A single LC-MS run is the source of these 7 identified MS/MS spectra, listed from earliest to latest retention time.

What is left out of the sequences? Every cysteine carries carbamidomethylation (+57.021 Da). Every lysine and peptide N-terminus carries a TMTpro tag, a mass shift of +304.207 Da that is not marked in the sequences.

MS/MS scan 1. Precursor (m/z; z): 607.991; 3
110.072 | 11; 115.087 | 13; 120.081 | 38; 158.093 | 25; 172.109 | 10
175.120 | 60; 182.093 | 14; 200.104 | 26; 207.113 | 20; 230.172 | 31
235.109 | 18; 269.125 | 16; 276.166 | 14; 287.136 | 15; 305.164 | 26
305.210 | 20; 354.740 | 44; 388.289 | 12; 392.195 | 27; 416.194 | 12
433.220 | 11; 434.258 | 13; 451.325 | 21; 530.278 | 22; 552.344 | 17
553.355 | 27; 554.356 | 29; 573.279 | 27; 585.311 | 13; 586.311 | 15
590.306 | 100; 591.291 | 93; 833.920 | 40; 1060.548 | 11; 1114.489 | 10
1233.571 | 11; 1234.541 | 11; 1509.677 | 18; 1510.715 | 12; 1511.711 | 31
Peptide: EYEGSEDTRK [90%]
Assignments: y3++ at 354.740; b1 at 434.258; y1 at 451.325; b7 at 1114.489

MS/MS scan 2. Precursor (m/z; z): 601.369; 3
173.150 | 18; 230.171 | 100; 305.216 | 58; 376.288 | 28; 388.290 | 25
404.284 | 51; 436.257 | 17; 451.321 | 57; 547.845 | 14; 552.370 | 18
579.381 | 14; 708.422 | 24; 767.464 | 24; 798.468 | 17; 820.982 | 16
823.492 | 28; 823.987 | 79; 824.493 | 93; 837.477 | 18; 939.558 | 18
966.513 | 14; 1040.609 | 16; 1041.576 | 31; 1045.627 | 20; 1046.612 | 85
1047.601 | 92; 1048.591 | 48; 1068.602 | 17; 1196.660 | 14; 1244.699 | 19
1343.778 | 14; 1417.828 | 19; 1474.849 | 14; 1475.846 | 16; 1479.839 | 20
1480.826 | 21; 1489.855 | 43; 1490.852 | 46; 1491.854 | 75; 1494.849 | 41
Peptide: VKEEEQK [99%]
Assignments: whole tag at 305.216; a1 at 376.288; b1 at 404.284; y1 at 451.321; b4++ at 547.845; y2 at 579.381; y3 at 708.422; y4 at 837.477; y5 at 966.513

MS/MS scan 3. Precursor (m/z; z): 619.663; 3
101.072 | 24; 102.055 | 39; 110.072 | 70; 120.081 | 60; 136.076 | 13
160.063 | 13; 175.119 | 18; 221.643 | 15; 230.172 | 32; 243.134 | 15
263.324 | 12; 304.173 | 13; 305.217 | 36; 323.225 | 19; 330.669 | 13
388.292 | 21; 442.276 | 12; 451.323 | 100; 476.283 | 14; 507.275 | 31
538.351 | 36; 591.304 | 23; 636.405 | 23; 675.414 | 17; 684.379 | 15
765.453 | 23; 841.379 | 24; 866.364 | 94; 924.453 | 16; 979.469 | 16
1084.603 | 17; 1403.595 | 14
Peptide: GNDCDLLEGQK [99%]
Assignments: imm(Q) at 101.072; imm(E) at 102.055; whole tag at 305.217; y1 at 451.323; b2 at 476.283; b3 at 591.304; y3 at 636.405; y4 at 765.453; b5 at 866.364; b6 at 979.469

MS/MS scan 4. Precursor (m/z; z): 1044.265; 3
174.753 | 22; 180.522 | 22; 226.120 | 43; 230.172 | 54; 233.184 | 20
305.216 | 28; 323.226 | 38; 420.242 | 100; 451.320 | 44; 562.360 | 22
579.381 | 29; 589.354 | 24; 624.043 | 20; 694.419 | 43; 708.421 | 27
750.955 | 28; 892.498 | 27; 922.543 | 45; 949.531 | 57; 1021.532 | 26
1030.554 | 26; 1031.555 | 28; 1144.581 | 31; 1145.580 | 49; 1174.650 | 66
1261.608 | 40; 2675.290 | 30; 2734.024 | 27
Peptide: YYNKPLLGQTGLPQGPSEQK [99%]
Assignments: int PQ at 226.120; whole tag at 305.216; y1 at 451.320; y2-NH3 at 562.360; y2 at 579.381; b4++ at 589.354; b6++ at 694.419; y3 at 708.421; b7++ at 750.955; y5 at 892.498; b11++ at 922.543; y6 at 949.531; y8 at 1174.650

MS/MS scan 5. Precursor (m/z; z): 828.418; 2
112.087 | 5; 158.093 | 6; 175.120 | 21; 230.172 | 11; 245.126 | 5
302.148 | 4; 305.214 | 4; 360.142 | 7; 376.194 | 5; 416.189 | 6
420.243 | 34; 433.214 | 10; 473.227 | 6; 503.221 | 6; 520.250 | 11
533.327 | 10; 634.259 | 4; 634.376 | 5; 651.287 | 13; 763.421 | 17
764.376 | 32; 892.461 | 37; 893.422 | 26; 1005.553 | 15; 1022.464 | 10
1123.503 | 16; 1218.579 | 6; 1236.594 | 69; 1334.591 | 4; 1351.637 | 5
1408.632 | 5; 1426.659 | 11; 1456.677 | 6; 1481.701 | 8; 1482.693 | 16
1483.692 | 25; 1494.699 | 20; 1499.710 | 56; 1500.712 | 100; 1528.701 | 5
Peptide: DITEEIMSGGGSR [99%]
Assignments: imm(R-NH3) at 112.087; y1-NH3 at 158.093; y1 at 175.120; y2-NH3 at 245.126; y3-NH3 at 302.148; whole tag at 305.214; int TEE at 360.142; y4 at 376.194; y5-NH3 at 416.189; b1 at 420.243; y5 at 433.214; int ITEE at 473.227; y6-NH3 at 503.221; y6 at 520.250; b2 at 533.327; y7-NH3 at 634.259; b3 at 634.376; y7 at 651.287; b4 at 763.421; y8 at 764.376; b5 at 892.461; y9 at 893.422; b6 at 1005.553; y10 at 1022.464; y11 at 1123.503; y12-H2O at 1218.579; y12 at 1236.594; b12 at 1481.701

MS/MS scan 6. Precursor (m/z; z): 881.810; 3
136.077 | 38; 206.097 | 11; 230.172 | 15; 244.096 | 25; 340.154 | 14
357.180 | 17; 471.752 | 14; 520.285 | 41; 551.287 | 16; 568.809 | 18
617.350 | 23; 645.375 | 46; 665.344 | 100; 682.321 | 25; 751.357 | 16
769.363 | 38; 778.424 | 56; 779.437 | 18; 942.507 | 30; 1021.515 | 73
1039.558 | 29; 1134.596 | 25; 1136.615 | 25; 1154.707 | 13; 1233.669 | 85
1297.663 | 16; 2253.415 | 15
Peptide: DSSALQDLYIPPPPAEPYIPR [99%]
Assignments: imm(Y) at 136.077; int QD at 244.096; int LQD at 357.180; y8++ at 471.752; y9++ at 520.285; y10++ at 568.809; y5 at 645.375; b4 at 665.344; b5 at 778.424; y8 at 942.507; b7 at 1021.515; y9 at 1039.558; b8 at 1134.596; y10 at 1136.615; y11 at 1233.669; b9 at 1297.663

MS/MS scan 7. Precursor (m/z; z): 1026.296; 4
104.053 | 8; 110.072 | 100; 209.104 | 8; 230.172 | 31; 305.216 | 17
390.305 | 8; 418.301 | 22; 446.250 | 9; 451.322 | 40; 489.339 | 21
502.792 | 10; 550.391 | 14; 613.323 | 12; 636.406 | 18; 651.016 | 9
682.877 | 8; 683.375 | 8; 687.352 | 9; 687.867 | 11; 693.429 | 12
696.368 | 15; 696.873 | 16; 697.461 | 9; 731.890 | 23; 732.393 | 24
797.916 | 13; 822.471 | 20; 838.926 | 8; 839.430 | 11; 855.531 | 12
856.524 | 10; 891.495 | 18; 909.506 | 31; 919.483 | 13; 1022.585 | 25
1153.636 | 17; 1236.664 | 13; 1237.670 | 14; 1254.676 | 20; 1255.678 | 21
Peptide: LAFGESLMTHAMTFTAVSEKDNQEGTFVK [99%]
Assignments: imm(M) at 104.053; imm(H) at 110.072; int HA at 209.104; whole tag at 305.216; a1 at 390.305; b1 at 418.301; y1 at 451.322; b2 at 489.339; y2 at 550.391; b3 at 636.406; b4 at 693.429; b10++ at 696.368; b10++ M+1 at 696.873; y3 at 697.461; b11++ at 731.890; b11++ M+1 at 732.393; b5 at 822.471; b13-H2O++ at 838.926; b13-H2O++ M+1 at 839.430; y5 at 855.531; b6-H2O at 891.495; b6 at 909.506; b7 at 1022.585; b8 at 1153.636; b9-H2O at 1236.664; b9-H2O M+1 at 1237.670; b9 at 1254.676; b9 M+1 at 1255.678

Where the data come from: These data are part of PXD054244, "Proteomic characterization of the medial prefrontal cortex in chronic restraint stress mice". The origin of the sample is Mus musculus. Cleavage enzyme: trypsin. Data acquired on Orbitrap Fusion Lumos.